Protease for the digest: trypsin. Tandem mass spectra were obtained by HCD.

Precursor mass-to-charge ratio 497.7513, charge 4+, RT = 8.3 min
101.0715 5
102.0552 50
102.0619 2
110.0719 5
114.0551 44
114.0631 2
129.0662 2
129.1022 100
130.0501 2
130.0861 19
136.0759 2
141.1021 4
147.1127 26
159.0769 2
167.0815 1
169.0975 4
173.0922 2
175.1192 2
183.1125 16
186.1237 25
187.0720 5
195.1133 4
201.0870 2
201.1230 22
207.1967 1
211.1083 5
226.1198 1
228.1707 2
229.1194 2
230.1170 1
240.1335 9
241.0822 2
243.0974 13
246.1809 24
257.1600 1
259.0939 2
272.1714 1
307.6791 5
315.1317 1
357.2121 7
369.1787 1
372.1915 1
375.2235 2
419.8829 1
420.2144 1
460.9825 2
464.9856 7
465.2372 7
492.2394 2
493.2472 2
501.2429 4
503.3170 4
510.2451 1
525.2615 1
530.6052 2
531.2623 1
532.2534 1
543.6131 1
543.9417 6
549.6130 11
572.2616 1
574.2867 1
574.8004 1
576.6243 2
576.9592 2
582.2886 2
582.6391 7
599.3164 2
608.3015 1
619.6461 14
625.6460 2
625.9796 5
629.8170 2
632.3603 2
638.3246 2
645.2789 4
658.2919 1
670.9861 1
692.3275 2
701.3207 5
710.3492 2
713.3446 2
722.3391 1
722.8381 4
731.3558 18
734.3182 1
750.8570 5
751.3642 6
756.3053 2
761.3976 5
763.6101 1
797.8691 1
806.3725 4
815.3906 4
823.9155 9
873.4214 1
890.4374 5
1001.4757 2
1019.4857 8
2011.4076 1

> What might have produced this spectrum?
- (ac)-AEVGKGEQKEEEEKEVK (confident)

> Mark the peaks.
101.07 (immonium Q), 102.06 (immonium E), 114.06 (b1), 129.10 (y1-18), 130.09 (y1-17), 147.11 (y1), 228.17 (y2-18), 243.10 (b2), 246.18 (y2), 307.68 (y5-18^2), 315.13 (int(GEQ)), 357.21 (y3-18), 375.22 (y3), 493.25 (precursor-18^4), 501.24 (y8-18^2), 503.32 (y4), 510.25 (y8^2), 530.61 (y13^3), 549.61 (y14^3), 582.64 (y15^3), 625.65 (y16^3), 625.98 (y16^3 isotope), 629.82 (y10-17^2), 632.36 (y5), 638.32 (y10^2), 713.34 (b7), 722.84 (y12-17^2), 731.36 (y12^2), 761.40 (y6), 815.39 (y14-17^2), 823.92 (y14^2), 873.42 (y7-17), 890.44 (y7), 1001.48 (y8-18), 1019.49 (y8)

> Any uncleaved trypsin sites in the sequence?
Yes; the enzyme missed 3, after K5, K9 and K14.

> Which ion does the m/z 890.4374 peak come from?
Ion y7 is the peak at m/z 890.4374: the last 7 residues (EEEKEVK), charge 1+.

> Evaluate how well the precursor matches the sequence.
The deviation from the calculated m/z of 497.7509 is +0.8 ppm.

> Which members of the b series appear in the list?
b1, b2 and b7.